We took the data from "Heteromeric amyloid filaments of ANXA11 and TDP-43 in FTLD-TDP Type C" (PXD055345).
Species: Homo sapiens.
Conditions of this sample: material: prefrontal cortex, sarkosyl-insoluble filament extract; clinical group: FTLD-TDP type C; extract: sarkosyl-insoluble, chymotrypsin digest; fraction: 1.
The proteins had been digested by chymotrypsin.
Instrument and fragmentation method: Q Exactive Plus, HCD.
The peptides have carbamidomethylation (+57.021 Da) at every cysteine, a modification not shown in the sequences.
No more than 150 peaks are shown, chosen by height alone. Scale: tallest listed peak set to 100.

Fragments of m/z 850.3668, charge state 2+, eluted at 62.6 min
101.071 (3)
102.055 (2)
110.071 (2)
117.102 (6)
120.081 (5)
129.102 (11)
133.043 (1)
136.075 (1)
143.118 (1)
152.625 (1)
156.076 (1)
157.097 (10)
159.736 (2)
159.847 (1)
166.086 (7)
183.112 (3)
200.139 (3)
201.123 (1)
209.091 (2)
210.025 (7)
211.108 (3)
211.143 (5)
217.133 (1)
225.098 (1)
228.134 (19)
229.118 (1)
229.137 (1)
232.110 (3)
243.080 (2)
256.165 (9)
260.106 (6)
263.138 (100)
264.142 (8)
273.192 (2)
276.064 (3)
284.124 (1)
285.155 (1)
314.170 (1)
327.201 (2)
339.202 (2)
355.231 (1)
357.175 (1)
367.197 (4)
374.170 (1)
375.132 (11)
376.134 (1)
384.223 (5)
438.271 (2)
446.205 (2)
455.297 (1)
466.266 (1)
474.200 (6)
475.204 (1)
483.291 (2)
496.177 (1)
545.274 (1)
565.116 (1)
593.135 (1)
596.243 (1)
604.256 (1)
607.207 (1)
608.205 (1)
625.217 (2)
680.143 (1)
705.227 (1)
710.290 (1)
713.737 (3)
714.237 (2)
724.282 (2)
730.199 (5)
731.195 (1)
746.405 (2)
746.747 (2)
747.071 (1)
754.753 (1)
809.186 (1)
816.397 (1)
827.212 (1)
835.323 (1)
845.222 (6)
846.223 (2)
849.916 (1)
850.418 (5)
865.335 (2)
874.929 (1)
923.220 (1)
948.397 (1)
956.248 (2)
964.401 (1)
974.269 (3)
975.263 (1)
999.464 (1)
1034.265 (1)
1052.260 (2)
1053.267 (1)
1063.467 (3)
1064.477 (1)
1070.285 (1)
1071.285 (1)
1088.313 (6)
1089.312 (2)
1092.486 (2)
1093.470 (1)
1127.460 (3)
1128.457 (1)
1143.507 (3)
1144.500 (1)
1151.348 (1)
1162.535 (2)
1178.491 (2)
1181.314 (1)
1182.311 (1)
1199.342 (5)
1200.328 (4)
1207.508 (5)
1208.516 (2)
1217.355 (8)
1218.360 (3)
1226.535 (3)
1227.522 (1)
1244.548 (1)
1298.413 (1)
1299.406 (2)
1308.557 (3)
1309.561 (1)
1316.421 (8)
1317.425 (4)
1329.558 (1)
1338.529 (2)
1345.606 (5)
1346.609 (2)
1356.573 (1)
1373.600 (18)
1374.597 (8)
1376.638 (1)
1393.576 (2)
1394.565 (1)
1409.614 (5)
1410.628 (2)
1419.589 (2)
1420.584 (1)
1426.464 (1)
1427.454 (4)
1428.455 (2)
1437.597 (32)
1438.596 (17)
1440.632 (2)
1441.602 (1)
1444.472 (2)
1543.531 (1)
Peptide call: VCDVVSRM[+15.9949]EDTEPF (confident, 99%)
Mods: oxidation on M8
Chemical formula: C70H110N18O27S2
Matched intensity: 51%
Cleavages seen: 10 of 13
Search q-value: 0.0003
From protein: Guanine nucleotide-binding protein G(o) subunit alpha (GNAO1, P09471)
Location: 107-120
Species: Homo sapiens
Observed mass: 1698.719 Da
Order not fixed by the main ion series: V1-C2, S6-R7, M8-E9
Assignments: 102.055 = imm(E) | 120.081 = imm(F) | 133.043 = imm(C(cam)) | 166.086 = y(1) | 232.110 = a(2) | 260.106 = b(2) | 263.138 = y(2) | 264.142 = y(2) M+1 | 276.064 = CD internal | 314.170 = DVV internal | 374.170 = y(3)-H2O | 375.132 = b(3) | 376.134 = b(3) M+1 | 446.205 = a(4) | 474.200 = b(4) | 475.204 = b(4) M+1 | 604.256 = b(10)++ | 710.290 = b(12)-H2O++ | 816.397 = b(7) | 1063.467 = y(9)-CH4SO | 1064.477 = a(9) | 1092.486 = b(9) | 1127.460 = y(9) | 1128.457 = y(9) M+1 | 1143.507 = b(10)-CH4SO | 1144.500 = b(10)-CH4SO M+1 | 1162.535 = y(10)-CH4SO | 1207.508 = b(10) | 1208.516 = b(10) M+1 | 1226.535 = y(10) | 1244.548 = b(11)-CH4SO | 1308.557 = b(11) | 1309.561 = b(11) M+1 | 1373.600 = b(12)-CH4SO | 1374.597 = b(12)-CH4SO M+1 | 1376.638 = y(12)-CH4SO | 1419.589 = b(12)-H2O | 1420.584 = b(12)-H2O M+1 | 1437.597 = b(12) | 1438.596 = b(12) M+1 | 1440.632 = y(12)